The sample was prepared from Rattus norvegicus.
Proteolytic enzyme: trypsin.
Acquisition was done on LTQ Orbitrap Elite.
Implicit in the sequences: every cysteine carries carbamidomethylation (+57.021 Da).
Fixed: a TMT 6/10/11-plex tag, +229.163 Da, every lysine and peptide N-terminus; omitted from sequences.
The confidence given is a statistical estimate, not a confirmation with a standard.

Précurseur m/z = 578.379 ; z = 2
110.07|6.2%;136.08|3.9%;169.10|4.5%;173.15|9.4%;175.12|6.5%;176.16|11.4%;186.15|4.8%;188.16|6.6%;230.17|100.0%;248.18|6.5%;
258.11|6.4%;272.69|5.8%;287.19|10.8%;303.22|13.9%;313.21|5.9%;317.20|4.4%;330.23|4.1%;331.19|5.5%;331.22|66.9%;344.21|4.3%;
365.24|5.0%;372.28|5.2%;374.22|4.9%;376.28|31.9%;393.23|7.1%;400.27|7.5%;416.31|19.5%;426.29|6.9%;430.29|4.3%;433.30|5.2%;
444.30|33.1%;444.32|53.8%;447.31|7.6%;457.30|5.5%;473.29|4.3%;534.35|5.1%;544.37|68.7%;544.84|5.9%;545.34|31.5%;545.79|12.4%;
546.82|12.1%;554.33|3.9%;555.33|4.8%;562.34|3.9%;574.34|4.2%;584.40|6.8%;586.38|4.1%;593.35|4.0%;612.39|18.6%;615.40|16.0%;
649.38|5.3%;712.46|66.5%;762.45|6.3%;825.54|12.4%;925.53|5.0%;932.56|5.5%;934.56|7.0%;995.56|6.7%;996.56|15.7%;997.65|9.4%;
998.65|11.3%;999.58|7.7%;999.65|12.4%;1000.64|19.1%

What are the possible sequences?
{"TLPAPAK": "99%"}

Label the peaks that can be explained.
169.10 internal-PA, 230.17 cleaved tag, 303.22 a1, 331.22 b1, 376.28 y1, 416.31 a2, 426.29 b2-H2O, 430.29 y2-NH3, 444.30 b2, 447.31 y2, 544.37 y3, 584.40 a4, 612.39 b4, 615.40 y4, 712.46 y5, 825.54 y6